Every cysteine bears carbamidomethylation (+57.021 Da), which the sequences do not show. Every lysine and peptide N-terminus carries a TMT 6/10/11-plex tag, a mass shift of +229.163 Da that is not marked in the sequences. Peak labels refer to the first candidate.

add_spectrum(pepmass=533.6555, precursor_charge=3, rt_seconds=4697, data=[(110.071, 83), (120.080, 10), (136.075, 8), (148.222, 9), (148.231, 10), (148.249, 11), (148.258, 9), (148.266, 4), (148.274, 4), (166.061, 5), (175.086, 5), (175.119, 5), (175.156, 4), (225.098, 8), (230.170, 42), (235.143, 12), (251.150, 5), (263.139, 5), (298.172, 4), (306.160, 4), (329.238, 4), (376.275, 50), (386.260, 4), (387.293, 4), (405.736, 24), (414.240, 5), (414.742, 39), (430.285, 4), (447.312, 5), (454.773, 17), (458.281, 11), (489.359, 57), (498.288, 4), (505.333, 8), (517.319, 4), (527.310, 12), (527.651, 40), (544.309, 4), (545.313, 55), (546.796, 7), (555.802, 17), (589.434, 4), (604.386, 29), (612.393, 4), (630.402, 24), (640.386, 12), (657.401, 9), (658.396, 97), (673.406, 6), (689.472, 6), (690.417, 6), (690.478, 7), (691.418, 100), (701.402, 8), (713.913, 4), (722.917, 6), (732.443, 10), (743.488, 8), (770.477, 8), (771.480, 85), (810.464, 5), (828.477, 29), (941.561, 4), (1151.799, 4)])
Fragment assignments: 376.275 -> y1 +K, 489.359 -> y2 +L, 604.386 -> y3 +D, 691.418 -> y4 +S, 828.477 -> y5 +H, 414.742 -> y5^2+, 941.561 -> y6 +I, 329.238 -> b1 +V, 458.281 -> b2 +E, 545.313 -> b3 +S, 658.396 -> b4 +I, 771.480 -> b5 +I, 454.773 -> b6^2+ +H, 498.288 -> b7^2+ +S, 555.802 -> b8^2+ +D, 673.406 -> y4-H2O, 810.464 -> y5-H2O, 405.736 -> y5-H2O^2+, 640.386 -> b4-H2O, 546.796 -> b8-H2O^2+, 430.285 -> a2, 517.319 -> a3, 630.402 -> a4, 743.488 -> a5, 527.651 -> prec-H2O^3+, 225.098 -> int(HS), 251.150 -> int(IH), 110.071 -> imm. H, 230.170 -> intact tag
Candidate: VESIIHSDLK (confident)
Elemental formula: C66[13C]8H125N15[15N]2O21 | Monoisotopic mass: 1597.9445 Da | Precursor error: +0.1 ppm | Intensity explained: 79% | Bond coverage: 9 of 9 | Protein: Acyl-coenzyme A oxidase (ACOX2, A0ABI7YSE2) | Location: 53-62 | Order not shown by the fragments: none

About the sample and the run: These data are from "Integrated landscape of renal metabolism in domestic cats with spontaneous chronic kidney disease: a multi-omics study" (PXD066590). This one is from Felis catus. Sample details: material: kidney medulla. Proteolysis was carried out with trypsin. Instrument for these spectra: Orbitrap Fusion Lumos.